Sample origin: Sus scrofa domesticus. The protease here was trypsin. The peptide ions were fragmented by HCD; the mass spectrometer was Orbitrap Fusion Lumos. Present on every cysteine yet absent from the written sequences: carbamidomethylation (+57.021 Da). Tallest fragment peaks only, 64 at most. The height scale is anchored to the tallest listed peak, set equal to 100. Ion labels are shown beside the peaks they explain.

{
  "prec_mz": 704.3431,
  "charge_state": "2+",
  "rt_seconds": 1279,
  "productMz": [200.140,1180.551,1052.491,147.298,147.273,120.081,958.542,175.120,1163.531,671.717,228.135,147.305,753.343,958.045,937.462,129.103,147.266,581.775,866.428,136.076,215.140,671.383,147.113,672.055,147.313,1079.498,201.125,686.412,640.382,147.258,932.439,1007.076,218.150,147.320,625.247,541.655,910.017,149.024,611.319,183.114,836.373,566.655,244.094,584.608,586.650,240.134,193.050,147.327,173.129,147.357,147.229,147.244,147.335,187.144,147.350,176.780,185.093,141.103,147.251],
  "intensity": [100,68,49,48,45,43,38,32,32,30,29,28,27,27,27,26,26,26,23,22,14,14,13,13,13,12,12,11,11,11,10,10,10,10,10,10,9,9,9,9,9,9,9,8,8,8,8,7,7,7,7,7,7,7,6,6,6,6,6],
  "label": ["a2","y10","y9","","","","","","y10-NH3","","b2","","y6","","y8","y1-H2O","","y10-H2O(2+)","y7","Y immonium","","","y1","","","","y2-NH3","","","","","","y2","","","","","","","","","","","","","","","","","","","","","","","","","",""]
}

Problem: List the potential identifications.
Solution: NIQDALNEYEAK (firm, 99%)